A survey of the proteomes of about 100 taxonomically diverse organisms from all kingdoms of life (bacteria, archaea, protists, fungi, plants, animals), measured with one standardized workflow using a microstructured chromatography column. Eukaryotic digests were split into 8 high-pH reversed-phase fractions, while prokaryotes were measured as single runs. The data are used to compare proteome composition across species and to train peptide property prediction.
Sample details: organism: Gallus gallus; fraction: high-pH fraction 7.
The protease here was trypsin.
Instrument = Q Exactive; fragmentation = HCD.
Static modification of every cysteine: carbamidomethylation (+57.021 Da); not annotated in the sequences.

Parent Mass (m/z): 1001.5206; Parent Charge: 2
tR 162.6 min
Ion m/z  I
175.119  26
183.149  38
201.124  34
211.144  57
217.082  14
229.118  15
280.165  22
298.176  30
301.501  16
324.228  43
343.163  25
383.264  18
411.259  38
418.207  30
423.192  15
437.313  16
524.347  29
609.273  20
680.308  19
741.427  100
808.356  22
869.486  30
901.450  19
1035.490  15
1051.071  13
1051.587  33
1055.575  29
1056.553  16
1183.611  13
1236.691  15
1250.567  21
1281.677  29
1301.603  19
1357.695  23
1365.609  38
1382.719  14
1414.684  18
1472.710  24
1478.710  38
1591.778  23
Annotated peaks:
201.124 b2
280.165 b3-H2O
298.176 b3
324.228 int(PII)
343.163 int(IDN)
383.264 a4
411.259 b4
423.192 y3
437.313 int(PIII)
524.347 b5
609.273 y4
680.308 y5
808.356 y6
901.450 y15++
1035.490 y8
1250.567 y10
1365.609 y11
1478.710 y12
1591.778 y13
Best hit: ISPIIIDNTNIQAWEM[Oxidation]K 98%
Theoretical neutral mass: 2001.0241 Da | Share of listed intensity explained: 46% | Neutral mass: 2001.027 Da | Order not fixed by the main ion series: I1-S2, N8-T9, N10-I11, E15-K17